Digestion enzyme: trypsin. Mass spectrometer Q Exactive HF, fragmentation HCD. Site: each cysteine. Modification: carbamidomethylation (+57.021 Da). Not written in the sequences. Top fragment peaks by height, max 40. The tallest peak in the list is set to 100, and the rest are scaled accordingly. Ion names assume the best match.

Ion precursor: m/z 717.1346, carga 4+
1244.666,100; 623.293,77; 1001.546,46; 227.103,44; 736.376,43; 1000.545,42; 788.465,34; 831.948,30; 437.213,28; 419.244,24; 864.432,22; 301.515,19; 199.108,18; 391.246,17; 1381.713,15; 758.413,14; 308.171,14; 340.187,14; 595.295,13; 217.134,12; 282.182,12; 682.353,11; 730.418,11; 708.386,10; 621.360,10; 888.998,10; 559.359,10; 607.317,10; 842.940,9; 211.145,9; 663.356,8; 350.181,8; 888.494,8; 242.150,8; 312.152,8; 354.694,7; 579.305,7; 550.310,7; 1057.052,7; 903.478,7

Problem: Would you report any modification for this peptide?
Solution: No modification to report.

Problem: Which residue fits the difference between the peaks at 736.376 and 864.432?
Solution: It works out to 128.056, which fits glutamine (Q) (residue mass 128.059).

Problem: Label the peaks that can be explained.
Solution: {"y5": 559.36, "y8": 788.47, "y9": 903.48, "y10": 1000.55, "y12": 1244.67, "y13": 1381.71, "y16^2": 831.95, "y17^2": 888.49, "y19^2": 1001.55, "b3": 308.17, "b4": 437.21, "b5": 623.29, "b5^2": 312.15, "b6": 736.38, "b7": 864.43, "y13-H2O^2": 682.35, "y20-NH3^2": 1057.05, "a5": 595.30, "a6": 708.39, "int PE-CO": 199.11, "int LP": 211.15, "int PE": 227.10, "int LQ": 242.15, "int PLA": 282.18, "int PEL": 340.19, "int PELPLA": 621.36, "int PLAHPF": 663.36, "y17^2+i": 889.00}

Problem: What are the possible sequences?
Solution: HGLEWLQPELPLAHPFPDGTAALLSR
Confidence: 99%

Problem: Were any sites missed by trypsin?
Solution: None.